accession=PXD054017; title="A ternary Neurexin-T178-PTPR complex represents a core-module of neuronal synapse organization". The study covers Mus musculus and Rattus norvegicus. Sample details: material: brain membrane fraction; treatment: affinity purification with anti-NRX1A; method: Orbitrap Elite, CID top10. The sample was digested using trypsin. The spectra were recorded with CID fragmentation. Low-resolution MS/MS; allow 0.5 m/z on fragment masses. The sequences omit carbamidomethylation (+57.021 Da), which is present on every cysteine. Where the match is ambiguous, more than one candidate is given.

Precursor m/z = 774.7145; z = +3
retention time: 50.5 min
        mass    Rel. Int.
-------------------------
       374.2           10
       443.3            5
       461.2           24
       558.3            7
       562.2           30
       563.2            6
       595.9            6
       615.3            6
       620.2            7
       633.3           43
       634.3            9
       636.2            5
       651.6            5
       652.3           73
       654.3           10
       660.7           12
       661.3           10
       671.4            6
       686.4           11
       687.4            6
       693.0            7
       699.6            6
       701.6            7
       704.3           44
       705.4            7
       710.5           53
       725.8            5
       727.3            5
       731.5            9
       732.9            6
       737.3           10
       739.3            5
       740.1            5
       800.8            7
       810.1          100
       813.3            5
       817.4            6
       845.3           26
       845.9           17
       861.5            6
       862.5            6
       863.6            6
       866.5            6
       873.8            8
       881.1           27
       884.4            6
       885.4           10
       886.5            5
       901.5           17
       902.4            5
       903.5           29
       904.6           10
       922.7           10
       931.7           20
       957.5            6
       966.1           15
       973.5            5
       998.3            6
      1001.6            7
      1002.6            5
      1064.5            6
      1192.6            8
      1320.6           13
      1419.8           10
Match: IGSEGNLTEYQQVQAAATSAQR (prob. 99%)
Elemental formula: C96H156N30O37
Mass error: -1.3 ppm
Cleavages seen: 12 of 21
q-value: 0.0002
Protein: Enhancer trap locus 4 (Etl4, E9QAU4)
Fragment assignments:
374.2	y3
461.2	y4
562.2	y5
633.3	y6
704.3	y7
903.5	y9
558.3	b6
671.4	b7
901.5	b9
1064.5	b10
1192.6	b11
1320.6	b12
660.7	b12^2
710.5	b13^2
810.1	b15^2
845.3	b16^2
881.1	b17^2
931.7	b18^2
615.3	y6-H2O
686.4	y7-H2O
885.4	y9-H2O
817.4	y15-H2O^2
654.3	b7-NH3
884.4	b9-NH3
652.3	b12-H2O^2
922.7	b18-H2O^2
966.1	b19-H2O^2
1001.6	b20-H2O^2
563.2	y5 M+1
634.3	y6 M+1
705.4	y7 M+1
902.4	b9 M+1
904.6	y9 M+1